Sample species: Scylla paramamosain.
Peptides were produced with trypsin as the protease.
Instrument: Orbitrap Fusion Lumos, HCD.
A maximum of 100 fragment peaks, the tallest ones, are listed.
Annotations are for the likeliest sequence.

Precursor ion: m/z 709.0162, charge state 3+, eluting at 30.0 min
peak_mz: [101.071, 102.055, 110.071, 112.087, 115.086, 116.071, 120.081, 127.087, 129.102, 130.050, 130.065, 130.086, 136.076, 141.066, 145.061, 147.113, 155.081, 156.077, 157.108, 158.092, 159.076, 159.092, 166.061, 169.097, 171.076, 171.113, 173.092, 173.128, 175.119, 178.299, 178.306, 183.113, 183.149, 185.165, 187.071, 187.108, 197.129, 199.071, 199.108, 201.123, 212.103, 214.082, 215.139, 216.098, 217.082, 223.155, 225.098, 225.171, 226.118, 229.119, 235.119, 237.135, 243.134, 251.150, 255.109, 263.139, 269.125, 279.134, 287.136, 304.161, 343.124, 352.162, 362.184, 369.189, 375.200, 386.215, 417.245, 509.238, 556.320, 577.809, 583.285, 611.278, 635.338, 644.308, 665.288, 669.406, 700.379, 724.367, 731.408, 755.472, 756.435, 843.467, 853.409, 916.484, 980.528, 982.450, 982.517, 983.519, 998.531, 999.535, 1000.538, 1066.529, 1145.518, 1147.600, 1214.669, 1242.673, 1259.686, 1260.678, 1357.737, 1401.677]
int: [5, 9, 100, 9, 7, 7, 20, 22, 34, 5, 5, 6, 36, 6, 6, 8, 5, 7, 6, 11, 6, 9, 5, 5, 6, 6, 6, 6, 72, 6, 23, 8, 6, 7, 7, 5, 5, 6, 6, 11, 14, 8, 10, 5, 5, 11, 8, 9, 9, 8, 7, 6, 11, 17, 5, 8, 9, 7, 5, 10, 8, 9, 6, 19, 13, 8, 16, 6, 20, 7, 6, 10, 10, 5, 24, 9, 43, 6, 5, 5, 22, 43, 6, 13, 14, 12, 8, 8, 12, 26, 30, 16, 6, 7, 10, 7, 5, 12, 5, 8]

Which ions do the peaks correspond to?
{"175.119": "y1+", "386.215": "y3+", "556.320": "y5+", "669.406": "y6+", "756.435": "y7+", "843.467": "y8+", "980.528": "y9+", "1401.677": "y12+", "145.061": "b2+", "611.278": "b6+", "724.367": "b7+", "853.409": "b8+", "982.450": "b9+", "1145.518": "b10+", "157.108": "y1-H2O+", "158.092": "y1-NH3+", "369.189": "y3-NH3+", "214.082": "b3-H2O+", "343.124": "b4-H2O+", "583.285": "a6+", "509.238": "internal HLEE", "102.055": "immonium E", "110.071": "immonium H", "112.087": "immonium R-NH3", "136.076": "immonium Y"}

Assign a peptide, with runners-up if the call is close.
1) SGSELHLEEYHSSLGLPNR | almost certain